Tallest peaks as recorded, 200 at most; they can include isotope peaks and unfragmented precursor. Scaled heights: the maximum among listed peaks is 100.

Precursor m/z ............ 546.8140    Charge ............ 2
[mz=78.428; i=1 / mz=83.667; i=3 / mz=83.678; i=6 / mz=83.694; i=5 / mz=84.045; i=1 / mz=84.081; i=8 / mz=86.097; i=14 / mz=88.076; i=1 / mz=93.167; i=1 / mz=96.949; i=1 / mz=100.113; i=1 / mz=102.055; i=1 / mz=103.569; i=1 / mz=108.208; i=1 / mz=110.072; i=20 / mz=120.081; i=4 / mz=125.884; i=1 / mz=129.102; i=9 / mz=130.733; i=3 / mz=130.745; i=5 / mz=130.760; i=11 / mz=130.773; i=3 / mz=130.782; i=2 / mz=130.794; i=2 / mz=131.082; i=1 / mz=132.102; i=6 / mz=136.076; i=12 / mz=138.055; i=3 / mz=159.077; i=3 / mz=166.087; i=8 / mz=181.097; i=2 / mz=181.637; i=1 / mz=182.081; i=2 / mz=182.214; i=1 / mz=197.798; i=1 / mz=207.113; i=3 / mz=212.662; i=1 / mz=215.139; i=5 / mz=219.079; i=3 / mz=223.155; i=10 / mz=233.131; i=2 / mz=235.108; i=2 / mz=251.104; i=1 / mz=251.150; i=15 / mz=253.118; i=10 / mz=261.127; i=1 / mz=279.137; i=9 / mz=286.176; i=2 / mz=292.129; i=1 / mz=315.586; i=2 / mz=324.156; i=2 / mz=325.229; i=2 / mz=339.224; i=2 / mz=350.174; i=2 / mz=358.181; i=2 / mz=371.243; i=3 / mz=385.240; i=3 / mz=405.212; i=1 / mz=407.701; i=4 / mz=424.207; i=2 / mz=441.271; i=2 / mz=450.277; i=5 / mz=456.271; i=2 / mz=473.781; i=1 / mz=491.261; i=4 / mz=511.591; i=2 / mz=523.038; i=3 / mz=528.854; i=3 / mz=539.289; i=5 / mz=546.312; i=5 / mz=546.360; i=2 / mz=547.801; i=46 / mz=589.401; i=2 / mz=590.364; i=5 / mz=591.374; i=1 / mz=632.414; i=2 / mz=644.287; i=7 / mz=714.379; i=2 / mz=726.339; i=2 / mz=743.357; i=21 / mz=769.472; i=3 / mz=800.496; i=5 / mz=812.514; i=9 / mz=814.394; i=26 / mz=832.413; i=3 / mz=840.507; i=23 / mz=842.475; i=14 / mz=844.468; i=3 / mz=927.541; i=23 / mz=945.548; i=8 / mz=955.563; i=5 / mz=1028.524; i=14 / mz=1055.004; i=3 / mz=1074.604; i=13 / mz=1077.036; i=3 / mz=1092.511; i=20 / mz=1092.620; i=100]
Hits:
* HLKKVYASF, probability 0.99
Mods: none
Share of listed intensity explained: 46%
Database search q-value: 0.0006
Organism: Homo sapiens
Peak annotations: 84.081 [K-NH3 immonium], 86.097 [L/I immonium], 110.072 [H immonium], 120.081 [F immonium], 136.076 [Y immonium], 166.087 [y1+], 223.155 [a2+], 235.108 [y2-H2O+], 251.150 [b2+], 253.118 [y2+], 324.156 [y3+], 385.240 [b6++], 714.379 [y6+], 769.472 [b6+], 812.514 [a7+], 840.507 [b7+], 842.475 [y7+], 927.541 [b8+], 955.563 [y8+], 1092.620 [parent+]
Another precursor seems to contribute: KEEQEVAM(+15.99)L (2+), giving 132.102 [y1+], 279.137 [y2+], 350.174 [y3+], 644.287 [b5+], 743.357 [b6+], 814.394 [b7+]

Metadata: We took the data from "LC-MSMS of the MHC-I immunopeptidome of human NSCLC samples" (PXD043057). Biological source: Homo sapiens. Experimental condition: material: lung tumor tissue; clinical group: non-small cell lung carcinoma; extract: MHC class I immunoprecipitation (W6/32), eluted peptides. Which protease was used? None; the peptides were measured undigested. The data come from orbitrap.